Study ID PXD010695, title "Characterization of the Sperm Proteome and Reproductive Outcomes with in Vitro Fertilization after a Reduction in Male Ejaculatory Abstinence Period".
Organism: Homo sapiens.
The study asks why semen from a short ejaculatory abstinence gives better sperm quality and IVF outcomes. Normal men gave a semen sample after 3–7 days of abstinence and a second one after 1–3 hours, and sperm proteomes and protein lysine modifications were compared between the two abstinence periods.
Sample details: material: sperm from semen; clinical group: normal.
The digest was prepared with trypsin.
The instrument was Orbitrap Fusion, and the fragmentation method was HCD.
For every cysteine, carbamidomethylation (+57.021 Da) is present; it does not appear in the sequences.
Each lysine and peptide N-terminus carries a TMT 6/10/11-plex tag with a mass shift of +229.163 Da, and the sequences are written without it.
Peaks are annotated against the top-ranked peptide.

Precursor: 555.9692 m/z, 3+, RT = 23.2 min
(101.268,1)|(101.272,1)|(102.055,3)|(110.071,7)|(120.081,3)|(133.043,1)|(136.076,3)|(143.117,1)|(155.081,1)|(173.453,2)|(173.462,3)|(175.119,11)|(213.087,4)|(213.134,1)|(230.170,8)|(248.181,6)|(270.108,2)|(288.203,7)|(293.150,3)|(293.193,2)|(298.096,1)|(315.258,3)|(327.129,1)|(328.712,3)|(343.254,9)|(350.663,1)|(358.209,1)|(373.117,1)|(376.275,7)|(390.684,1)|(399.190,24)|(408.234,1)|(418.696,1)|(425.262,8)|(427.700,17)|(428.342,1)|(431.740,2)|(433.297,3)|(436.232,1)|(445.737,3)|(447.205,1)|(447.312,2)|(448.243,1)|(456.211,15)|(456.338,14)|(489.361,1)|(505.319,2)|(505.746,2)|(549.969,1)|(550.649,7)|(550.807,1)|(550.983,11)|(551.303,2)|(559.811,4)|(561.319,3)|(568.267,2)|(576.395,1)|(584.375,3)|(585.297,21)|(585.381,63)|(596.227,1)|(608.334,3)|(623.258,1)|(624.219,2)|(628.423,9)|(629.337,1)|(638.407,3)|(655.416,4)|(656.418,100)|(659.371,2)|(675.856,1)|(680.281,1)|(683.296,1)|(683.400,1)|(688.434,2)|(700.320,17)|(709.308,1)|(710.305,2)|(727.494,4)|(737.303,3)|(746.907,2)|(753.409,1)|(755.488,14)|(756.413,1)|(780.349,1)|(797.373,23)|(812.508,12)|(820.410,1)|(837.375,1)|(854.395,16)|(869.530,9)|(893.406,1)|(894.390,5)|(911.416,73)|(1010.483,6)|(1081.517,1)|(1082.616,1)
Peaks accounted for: 102.06 = immonium E, 110.07 = immonium H, 133.04 = immonium C(cam), 155.08 = int GP, 175.12 = y(1), 213.09 = int PD, 213.13 = y(3)²⁺, 230.17 = intact tag, 270.11 = int GPD, 288.20 = y(2), 293.15 = y(4)²⁺, 298.10 = int CH, 315.26 = a(1), 327.13 = int GGPD, 343.25 = b(1), 350.66 = y(5)²⁺, 373.12 = int PDC, 399.19 = y(6)²⁺, 408.23 = y(3)-NH3, 418.70 = y(7)-H2O²⁺, 425.26 = y(3), 427.70 = y(7)²⁺, 428.34 = a(2), 447.21 = y(8)-H2O²⁺, 456.21 = y(8)²⁺, 456.34 = b(2), 505.75 = y(9)²⁺, 549.97 = precursor-H2O³⁺, 568.27 = y(4)-NH3, 585.30 = y(4), 585.38 = b(3), 623.26 = int PDCHL, 628.42 = a(4), 638.41 = b(4)-H2O, 656.42 = b(4), 683.30 = y(5)-NH3, 700.32 = y(5), 727.49 = a(5), 755.49 = b(5), 780.35 = y(6)-NH3, 797.37 = y(6), 812.51 = b(6), 837.38 = y(7)-NH3, 854.40 = y(7), 869.53 = b(7), 893.41 = y(8)-H2O, 894.39 = y(8)-NH3, 911.42 = y(8), 1010.48 = y(9), 1081.52 = y(10)
Plausible peptides: {"LLEAVGGPDCHLR": "firm"}
PTMs: only the fixed ones; Molecular formula: C69[13C]4H121N20[15N]O21S; Precursor mass error: -0.8 ppm; Share of listed intensity explained: 83%; Bond coverage: 12 of 12; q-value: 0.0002; Source protein: Sec1 family domain-containing protein 2 (SCFD2, Q8WU76); Location: 45-57; Precursor neutral mass: 1664.886 Da; Stretches of unproven order: none